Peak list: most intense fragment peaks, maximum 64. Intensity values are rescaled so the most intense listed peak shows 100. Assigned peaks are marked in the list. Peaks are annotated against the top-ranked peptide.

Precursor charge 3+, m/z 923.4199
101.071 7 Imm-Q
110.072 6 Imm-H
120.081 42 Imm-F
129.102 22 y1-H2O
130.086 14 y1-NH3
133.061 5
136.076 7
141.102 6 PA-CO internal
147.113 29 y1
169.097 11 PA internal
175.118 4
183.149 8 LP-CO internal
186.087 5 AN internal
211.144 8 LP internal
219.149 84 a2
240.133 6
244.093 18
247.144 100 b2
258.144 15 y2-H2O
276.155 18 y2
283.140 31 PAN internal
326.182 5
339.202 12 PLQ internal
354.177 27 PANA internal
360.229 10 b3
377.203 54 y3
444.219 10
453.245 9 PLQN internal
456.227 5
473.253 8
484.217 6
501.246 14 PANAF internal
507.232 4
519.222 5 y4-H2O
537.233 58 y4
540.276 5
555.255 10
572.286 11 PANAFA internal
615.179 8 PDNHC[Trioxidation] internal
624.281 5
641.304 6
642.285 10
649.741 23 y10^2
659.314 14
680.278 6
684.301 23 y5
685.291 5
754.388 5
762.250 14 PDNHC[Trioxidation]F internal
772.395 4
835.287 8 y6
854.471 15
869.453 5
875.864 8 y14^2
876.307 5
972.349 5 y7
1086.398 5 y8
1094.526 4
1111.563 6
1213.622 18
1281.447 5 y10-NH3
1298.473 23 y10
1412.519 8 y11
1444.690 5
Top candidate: FVLPANAFASPLQNPDNHC[Trioxidation]FC[Carbamidomethyl]TEK
Est. probability: 0.90
PTMs: trioxidation on C19 and carbamidomethylation on C21 | Error: +0.3 ppm | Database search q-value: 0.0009 | From protein: Platelet glycoprotein 4 (Cd36, Q08857) | Residues: 293-316 | Organism: Mus musculus

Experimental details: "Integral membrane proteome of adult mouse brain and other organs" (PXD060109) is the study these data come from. Sample origin: Mus musculus. The peptides come from proteins digested with trypsin.